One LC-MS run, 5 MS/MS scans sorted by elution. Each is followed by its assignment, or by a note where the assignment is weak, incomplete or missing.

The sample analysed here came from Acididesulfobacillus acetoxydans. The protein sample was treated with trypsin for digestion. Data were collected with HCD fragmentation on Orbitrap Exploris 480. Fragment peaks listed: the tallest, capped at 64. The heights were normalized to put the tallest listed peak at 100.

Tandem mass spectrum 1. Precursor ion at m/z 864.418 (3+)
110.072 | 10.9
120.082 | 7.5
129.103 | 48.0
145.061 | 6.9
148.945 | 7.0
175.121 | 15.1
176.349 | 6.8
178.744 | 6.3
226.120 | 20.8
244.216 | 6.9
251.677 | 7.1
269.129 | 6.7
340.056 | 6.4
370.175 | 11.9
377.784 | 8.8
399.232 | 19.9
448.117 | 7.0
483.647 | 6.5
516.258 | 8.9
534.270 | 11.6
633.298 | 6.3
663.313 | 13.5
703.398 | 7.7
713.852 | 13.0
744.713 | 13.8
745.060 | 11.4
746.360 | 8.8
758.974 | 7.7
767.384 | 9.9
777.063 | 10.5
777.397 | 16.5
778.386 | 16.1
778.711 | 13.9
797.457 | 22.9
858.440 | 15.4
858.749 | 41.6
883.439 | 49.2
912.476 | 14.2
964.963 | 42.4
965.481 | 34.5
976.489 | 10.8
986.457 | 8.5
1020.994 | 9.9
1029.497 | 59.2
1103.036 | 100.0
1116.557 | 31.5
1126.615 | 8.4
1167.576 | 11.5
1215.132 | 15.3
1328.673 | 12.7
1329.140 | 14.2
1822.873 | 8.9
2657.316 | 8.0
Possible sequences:
1. SGNKFEYPIEWGRDLQTEHER [90%]
Assignments:
110.072 | 10.9 = Imm-H
120.082 | 7.5 = Imm-F
129.103 | 48.0 = unassigned
145.061 | 6.9 = b2
148.945 | 7.0 = unassigned
175.121 | 15.1 = y1
176.349 | 6.8 = unassigned
178.744 | 6.3 = unassigned
226.120 | 20.8 = unassigned
244.216 | 6.9 = unassigned
251.677 | 7.1 = unassigned
269.129 | 6.7 = unassigned
340.056 | 6.4 = unassigned
370.175 | 11.9 = b4-NH3
377.784 | 8.8 = unassigned
399.232 | 19.9 = unassigned
448.117 | 7.0 = unassigned
483.647 | 6.5 = unassigned
516.258 | 8.9 = b5-H2O
534.270 | 11.6 = b5
633.298 | 6.3 = unassigned
663.313 | 13.5 = b6
703.398 | 7.7 = unassigned
713.852 | 13.0 = y11²⁺
744.713 | 13.8 = unassigned
745.060 | 11.4 = unassigned
746.360 | 8.8 = unassigned
758.974 | 7.7 = unassigned
767.384 | 9.9 = unassigned
777.063 | 10.5 = unassigned
777.397 | 16.5 = unassigned
778.386 | 16.1 = y18³⁺
778.711 | 13.9 = unassigned
797.457 | 22.9 = unassigned
858.440 | 15.4 = unassigned
858.749 | 41.6 = precursor-NH3³⁺
883.439 | 49.2 = y14²⁺
912.476 | 14.2 = unassigned
964.963 | 42.4 = y15²⁺
965.481 | 34.5 = unassigned
976.489 | 10.8 = unassigned
986.457 | 8.5 = unassigned
1020.994 | 9.9 = y16-NH3²⁺
1029.497 | 59.2 = y16²⁺
1103.036 | 100.0 = y17²⁺
1116.557 | 31.5 = unassigned
1126.615 | 8.4 = unassigned
1167.576 | 11.5 = unassigned
1215.132 | 15.3 = unassigned
1328.673 | 12.7 = unassigned
1329.140 | 14.2 = unassigned
1822.873 | 8.9 = unassigned
2657.316 | 8.0 = unassigned

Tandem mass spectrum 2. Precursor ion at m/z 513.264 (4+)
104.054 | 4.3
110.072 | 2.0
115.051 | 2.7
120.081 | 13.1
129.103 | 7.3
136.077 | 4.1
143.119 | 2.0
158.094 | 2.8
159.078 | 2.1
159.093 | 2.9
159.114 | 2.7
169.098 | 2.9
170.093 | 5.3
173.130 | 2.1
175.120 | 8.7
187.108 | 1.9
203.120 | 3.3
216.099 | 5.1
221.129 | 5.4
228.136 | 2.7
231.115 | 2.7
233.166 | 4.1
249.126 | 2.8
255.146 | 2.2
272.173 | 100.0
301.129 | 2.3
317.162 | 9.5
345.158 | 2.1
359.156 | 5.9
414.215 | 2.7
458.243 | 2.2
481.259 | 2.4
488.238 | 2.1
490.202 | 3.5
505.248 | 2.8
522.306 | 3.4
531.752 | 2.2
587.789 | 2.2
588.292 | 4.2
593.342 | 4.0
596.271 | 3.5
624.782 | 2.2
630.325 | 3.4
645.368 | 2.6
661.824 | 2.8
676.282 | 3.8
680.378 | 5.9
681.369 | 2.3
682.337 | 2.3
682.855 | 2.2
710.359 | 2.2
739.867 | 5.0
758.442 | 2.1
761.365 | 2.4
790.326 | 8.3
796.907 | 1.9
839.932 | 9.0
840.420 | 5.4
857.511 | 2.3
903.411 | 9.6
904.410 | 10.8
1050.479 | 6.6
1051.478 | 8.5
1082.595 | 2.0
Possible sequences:
1. NASVSLDEFLQKEEERR [60%]
Assignments:
104.054 | 4.3 = unassigned
110.072 | 2.0 = unassigned
115.051 | 2.7 = unassigned
120.081 | 13.1 = Imm-F
129.103 | 7.3 = unassigned
136.077 | 4.1 = unassigned
143.119 | 2.0 = unassigned
158.094 | 2.8 = a2
159.078 | 2.1 = unassigned
159.093 | 2.9 = unassigned
159.114 | 2.7 = unassigned
169.098 | 2.9 = unassigned
170.093 | 5.3 = unassigned
173.130 | 2.1 = unassigned
175.120 | 8.7 = y1
187.108 | 1.9 = unassigned
203.120 | 3.3 = unassigned
216.099 | 5.1 = unassigned
221.129 | 5.4 = unassigned
228.136 | 2.7 = unassigned
231.115 | 2.7 = unassigned
233.166 | 4.1 = unassigned
249.126 | 2.8 = unassigned
255.146 | 2.2 = unassigned
272.173 | 100.0 = unassigned
301.129 | 2.3 = unassigned
317.162 | 9.5 = unassigned
345.158 | 2.1 = unassigned
359.156 | 5.9 = unassigned
414.215 | 2.7 = unassigned
458.243 | 2.2 = unassigned
481.259 | 2.4 = unassigned
488.238 | 2.1 = unassigned
490.202 | 3.5 = unassigned
505.248 | 2.8 = unassigned
522.306 | 3.4 = unassigned
531.752 | 2.2 = unassigned
587.789 | 2.2 = unassigned
588.292 | 4.2 = unassigned
593.342 | 4.0 = unassigned
596.271 | 3.5 = unassigned
624.782 | 2.2 = unassigned
630.325 | 3.4 = unassigned
645.368 | 2.6 = unassigned
661.824 | 2.8 = unassigned
676.282 | 3.8 = unassigned
680.378 | 5.9 = unassigned
681.369 | 2.3 = unassigned
682.337 | 2.3 = unassigned
682.855 | 2.2 = unassigned
710.359 | 2.2 = unassigned
739.867 | 5.0 = y11²⁺
758.442 | 2.1 = unassigned
761.365 | 2.4 = unassigned
790.326 | 8.3 = unassigned
796.907 | 1.9 = unassigned
839.932 | 9.0 = y13²⁺
840.420 | 5.4 = unassigned
857.511 | 2.3 = unassigned
903.411 | 9.6 = unassigned
904.410 | 10.8 = unassigned
1050.479 | 6.6 = unassigned
1051.478 | 8.5 = unassigned
1082.595 | 2.0 = unassigned

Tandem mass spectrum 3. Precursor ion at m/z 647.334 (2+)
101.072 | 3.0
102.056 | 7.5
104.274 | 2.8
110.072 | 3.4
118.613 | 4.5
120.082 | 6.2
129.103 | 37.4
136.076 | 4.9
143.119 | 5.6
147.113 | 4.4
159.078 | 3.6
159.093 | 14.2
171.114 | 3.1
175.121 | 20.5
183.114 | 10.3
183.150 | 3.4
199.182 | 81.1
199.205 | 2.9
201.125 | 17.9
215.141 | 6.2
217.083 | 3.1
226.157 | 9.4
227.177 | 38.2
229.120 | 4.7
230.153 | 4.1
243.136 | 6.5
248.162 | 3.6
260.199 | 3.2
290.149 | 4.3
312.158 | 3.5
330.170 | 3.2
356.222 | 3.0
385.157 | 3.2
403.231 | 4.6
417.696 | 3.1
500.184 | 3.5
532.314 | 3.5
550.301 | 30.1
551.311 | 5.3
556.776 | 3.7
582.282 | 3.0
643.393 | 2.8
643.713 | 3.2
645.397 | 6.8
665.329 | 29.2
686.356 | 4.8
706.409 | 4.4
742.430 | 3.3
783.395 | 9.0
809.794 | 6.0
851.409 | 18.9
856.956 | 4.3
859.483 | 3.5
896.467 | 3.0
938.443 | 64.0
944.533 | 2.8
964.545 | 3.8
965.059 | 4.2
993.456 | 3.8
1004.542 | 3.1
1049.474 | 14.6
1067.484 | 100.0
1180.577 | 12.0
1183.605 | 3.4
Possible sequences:
1. LLESWDFLDR [99%]
Assignments:
101.072 | 3.0 = unassigned
102.056 | 7.5 = Imm-E
104.274 | 2.8 = unassigned
110.072 | 3.4 = unassigned
118.613 | 4.5 = unassigned
120.082 | 6.2 = Imm-F
129.103 | 37.4 = unassigned
136.076 | 4.9 = unassigned
143.119 | 5.6 = unassigned
147.113 | 4.4 = unassigned
159.078 | 3.6 = unassigned
159.093 | 14.2 = Imm-W
171.114 | 3.1 = unassigned
175.121 | 20.5 = y1
183.114 | 10.3 = unassigned
183.150 | 3.4 = unassigned
199.182 | 81.1 = a2
199.205 | 2.9 = unassigned
201.125 | 17.9 = LD-CO internal
215.141 | 6.2 = LE-CO internal
217.083 | 3.1 = ES internal
226.157 | 9.4 = unassigned
227.177 | 38.2 = b2
229.120 | 4.7 = LD internal
230.153 | 4.1 = unassigned
243.136 | 6.5 = LE internal
248.162 | 3.6 = unassigned
260.199 | 3.2 = unassigned
290.149 | 4.3 = y2
312.158 | 3.5 = LES-H2O internal
330.170 | 3.2 = LES internal
356.222 | 3.0 = b3
385.157 | 3.2 = unassigned
403.231 | 4.6 = y3
417.696 | 3.1 = y6-NH3²⁺
500.184 | 3.5 = unassigned
532.314 | 3.5 = unassigned
550.301 | 30.1 = y4
551.311 | 5.3 = unassigned
556.776 | 3.7 = unassigned
582.282 | 3.0 = y9-NH3²⁺
643.393 | 2.8 = unassigned
643.713 | 3.2 = unassigned
645.397 | 6.8 = unassigned
665.329 | 29.2 = y5
686.356 | 4.8 = unassigned
706.409 | 4.4 = unassigned
742.430 | 3.3 = unassigned
783.395 | 9.0 = unassigned
809.794 | 6.0 = unassigned
851.409 | 18.9 = y6
856.956 | 4.3 = unassigned
859.483 | 3.5 = unassigned
896.467 | 3.0 = unassigned
938.443 | 64.0 = y7
944.533 | 2.8 = unassigned
964.545 | 3.8 = unassigned
965.059 | 4.2 = unassigned
993.456 | 3.8 = unassigned
1004.542 | 3.1 = unassigned
1049.474 | 14.6 = y8-H2O
1067.484 | 100.0 = y8
1180.577 | 12.0 = y9
1183.605 | 3.4 = unassigned

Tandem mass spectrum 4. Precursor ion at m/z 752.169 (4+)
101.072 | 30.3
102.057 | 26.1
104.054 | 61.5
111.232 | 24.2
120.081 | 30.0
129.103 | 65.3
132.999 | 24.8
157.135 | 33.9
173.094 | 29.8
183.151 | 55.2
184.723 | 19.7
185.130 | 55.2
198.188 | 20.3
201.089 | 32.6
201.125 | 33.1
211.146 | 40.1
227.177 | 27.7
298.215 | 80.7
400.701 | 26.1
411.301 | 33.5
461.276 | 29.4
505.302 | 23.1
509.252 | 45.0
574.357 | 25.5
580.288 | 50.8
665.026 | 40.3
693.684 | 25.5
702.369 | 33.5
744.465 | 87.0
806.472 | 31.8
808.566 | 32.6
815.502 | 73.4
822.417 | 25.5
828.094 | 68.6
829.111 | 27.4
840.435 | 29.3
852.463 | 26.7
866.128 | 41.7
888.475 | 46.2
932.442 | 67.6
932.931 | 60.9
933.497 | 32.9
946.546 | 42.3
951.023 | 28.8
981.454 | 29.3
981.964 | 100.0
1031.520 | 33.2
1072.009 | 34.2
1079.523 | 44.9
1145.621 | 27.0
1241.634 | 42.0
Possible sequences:
1. LALLLPLLQGHDWQKTVEEQLAGGGYR [90%]
Assignments:
101.072 | 30.3 = Imm-Q
102.057 | 26.1 = Imm-E
104.054 | 61.5 = unassigned
111.232 | 24.2 = unassigned
120.081 | 30.0 = unassigned
129.103 | 65.3 = unassigned
132.999 | 24.8 = unassigned
157.135 | 33.9 = a2
173.094 | 29.8 = unassigned
183.151 | 55.2 = unassigned
184.723 | 19.7 = unassigned
185.130 | 55.2 = b2
198.188 | 20.3 = unassigned
201.089 | 32.6 = unassigned
201.125 | 33.1 = unassigned
211.146 | 40.1 = unassigned
227.177 | 27.7 = unassigned
298.215 | 80.7 = b3
400.701 | 26.1 = unassigned
411.301 | 33.5 = b4
461.276 | 29.4 = unassigned
505.302 | 23.1 = unassigned
509.252 | 45.0 = y5
574.357 | 25.5 = unassigned
580.288 | 50.8 = y6
665.026 | 40.3 = unassigned
693.684 | 25.5 = unassigned
702.369 | 33.5 = unassigned
744.465 | 87.0 = unassigned
806.472 | 31.8 = unassigned
808.566 | 32.6 = unassigned
815.502 | 73.4 = unassigned
822.417 | 25.5 = unassigned
828.094 | 68.6 = y22³⁺
829.111 | 27.4 = unassigned
840.435 | 29.3 = unassigned
852.463 | 26.7 = unassigned
866.128 | 41.7 = unassigned
888.475 | 46.2 = unassigned
932.442 | 67.6 = unassigned
932.931 | 60.9 = unassigned
933.497 | 32.9 = unassigned
946.546 | 42.3 = unassigned
951.023 | 28.8 = unassigned
981.454 | 29.3 = unassigned
981.964 | 100.0 = unassigned
1031.520 | 33.2 = unassigned
1072.009 | 34.2 = unassigned
1079.523 | 44.9 = y10
1145.621 | 27.0 = unassigned
1241.634 | 42.0 = y22²⁺
Probably mixed in: AEMDIPVFHDDQHGTAVVVMAGLINSLK/4 at m/z 752.63, with b2 201.089, y4 461.276, y5 574.357, y7 744.465, y8 815.502, y9 946.546

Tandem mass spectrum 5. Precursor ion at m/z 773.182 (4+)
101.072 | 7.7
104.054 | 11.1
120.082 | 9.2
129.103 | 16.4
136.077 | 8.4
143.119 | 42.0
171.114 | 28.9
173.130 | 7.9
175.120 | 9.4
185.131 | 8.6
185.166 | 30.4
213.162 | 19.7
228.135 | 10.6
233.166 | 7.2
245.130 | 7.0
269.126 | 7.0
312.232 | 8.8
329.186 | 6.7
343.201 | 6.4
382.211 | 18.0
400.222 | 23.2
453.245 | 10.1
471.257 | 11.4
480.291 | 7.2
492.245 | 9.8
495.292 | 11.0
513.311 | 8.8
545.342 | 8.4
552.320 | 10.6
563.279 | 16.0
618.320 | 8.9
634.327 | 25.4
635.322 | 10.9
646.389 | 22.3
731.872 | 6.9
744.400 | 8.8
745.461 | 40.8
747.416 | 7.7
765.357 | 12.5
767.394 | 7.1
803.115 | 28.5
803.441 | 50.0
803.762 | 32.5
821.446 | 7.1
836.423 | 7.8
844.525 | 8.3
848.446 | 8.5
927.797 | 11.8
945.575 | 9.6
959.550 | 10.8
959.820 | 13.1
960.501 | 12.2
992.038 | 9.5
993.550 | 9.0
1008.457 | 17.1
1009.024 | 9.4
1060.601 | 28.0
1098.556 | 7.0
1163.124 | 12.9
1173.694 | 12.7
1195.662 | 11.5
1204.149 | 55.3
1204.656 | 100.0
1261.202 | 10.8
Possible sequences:
1. VAGGTLAIPFFNKITEEQIDTVVTEIKR [90%]
Assignments:
101.072 | 7.7 = Imm-Q
104.054 | 11.1 = unassigned
120.082 | 9.2 = Imm-F
129.103 | 16.4 = unassigned
136.077 | 8.4 = unassigned
143.119 | 42.0 = a2
171.114 | 28.9 = b2
173.130 | 7.9 = unassigned
175.120 | 9.4 = y1
185.131 | 8.6 = unassigned
185.166 | 30.4 = unassigned
213.162 | 19.7 = unassigned
228.135 | 10.6 = b3
233.166 | 7.2 = unassigned
245.130 | 7.0 = unassigned
269.126 | 7.0 = unassigned
312.232 | 8.8 = unassigned
329.186 | 6.7 = unassigned
343.201 | 6.4 = GTLA internal
382.211 | 18.0 = unassigned
400.222 | 23.2 = unassigned
453.245 | 10.1 = unassigned
471.257 | 11.4 = unassigned
480.291 | 7.2 = unassigned
492.245 | 9.8 = unassigned
495.292 | 11.0 = unassigned
513.311 | 8.8 = unassigned
545.342 | 8.4 = y4
552.320 | 10.6 = b7-H2O
563.279 | 16.0 = unassigned
618.320 | 8.9 = unassigned
634.327 | 25.4 = unassigned
635.322 | 10.9 = unassigned
646.389 | 22.3 = y5
731.872 | 6.9 = unassigned
744.400 | 8.8 = unassigned
745.461 | 40.8 = y6
747.416 | 7.7 = PFFNKI internal
765.357 | 12.5 = unassigned
767.394 | 7.1 = unassigned
803.115 | 28.5 = unassigned
803.441 | 50.0 = unassigned
803.762 | 32.5 = unassigned
821.446 | 7.1 = b16-H2O²⁺
836.423 | 7.8 = unassigned
844.525 | 8.3 = y7
848.446 | 8.5 = unassigned
927.797 | 11.8 = unassigned
945.575 | 9.6 = y8
959.550 | 10.8 = unassigned
959.820 | 13.1 = unassigned
960.501 | 12.2 = unassigned
992.038 | 9.5 = unassigned
993.550 | 9.0 = unassigned
1008.457 | 17.1 = unassigned
1009.024 | 9.4 = unassigned
1060.601 | 28.0 = y9
1098.556 | 7.0 = unassigned
1163.124 | 12.9 = unassigned
1173.694 | 12.7 = y10
1195.662 | 11.5 = unassigned
1204.149 | 55.3 = y20²⁺
1204.656 | 100.0 = y20²⁺ isotope
1261.202 | 10.8 = unassigned